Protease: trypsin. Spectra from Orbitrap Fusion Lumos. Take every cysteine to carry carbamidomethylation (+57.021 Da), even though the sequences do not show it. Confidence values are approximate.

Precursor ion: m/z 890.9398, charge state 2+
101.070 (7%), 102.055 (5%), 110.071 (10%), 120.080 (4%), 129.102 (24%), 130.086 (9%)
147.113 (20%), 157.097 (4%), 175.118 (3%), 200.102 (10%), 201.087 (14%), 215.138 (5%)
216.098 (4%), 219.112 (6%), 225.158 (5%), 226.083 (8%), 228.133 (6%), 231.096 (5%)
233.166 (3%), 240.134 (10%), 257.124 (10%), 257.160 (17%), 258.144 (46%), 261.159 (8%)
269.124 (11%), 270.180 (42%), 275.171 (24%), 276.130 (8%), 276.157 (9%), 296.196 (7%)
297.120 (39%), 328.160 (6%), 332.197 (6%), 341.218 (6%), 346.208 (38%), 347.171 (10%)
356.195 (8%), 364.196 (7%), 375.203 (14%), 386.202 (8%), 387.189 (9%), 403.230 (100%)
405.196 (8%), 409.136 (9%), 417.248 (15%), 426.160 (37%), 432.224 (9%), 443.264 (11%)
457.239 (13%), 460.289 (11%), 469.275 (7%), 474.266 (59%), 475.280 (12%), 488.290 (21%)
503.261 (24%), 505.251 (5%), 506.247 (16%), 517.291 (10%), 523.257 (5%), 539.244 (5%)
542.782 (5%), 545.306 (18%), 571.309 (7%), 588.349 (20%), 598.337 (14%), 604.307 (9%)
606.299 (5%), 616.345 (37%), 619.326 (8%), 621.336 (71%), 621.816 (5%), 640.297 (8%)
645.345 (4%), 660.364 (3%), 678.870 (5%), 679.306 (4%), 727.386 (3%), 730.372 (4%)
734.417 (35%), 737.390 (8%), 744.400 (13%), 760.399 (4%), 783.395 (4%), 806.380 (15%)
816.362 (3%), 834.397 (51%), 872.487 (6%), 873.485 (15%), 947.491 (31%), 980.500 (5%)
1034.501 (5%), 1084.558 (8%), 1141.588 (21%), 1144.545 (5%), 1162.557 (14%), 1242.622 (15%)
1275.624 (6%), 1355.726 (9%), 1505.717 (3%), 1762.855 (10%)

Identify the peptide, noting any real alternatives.
[Gln->pyro-Glu]-QNAELTGHISQLTEEK (very high)

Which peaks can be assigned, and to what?
101.070 imm(Q), 102.055 imm(E), 110.071 imm(H), 129.102 y1-H2O, 130.086 y1-NH3, 147.113 y1, 226.083 b2, 258.144 y2-H2O, 269.124 a3, 276.157 y2, 297.120 b3, 387.189 y3-H2O, 405.196 y3, 409.136 b4-NH3, 426.160 b4, 506.247 y4, 539.244 b5, 542.782 y9^2, 619.326 y5, 621.816 y11^2, 640.297 b6, 679.306 b7-H2O, 730.372 y6-NH3, 816.362 b8-H2O, 947.491 y8, 1034.501 b10, 1084.558 y9, 1141.588 y10, 1144.545 b11-H2O, 1162.557 b11, 1242.622 y11, 1275.624 b12, 1355.726 y12, 1505.717 b14

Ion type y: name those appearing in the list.
y1, y2, y3, y4, y5, y8, y9, y10, y11 and y12.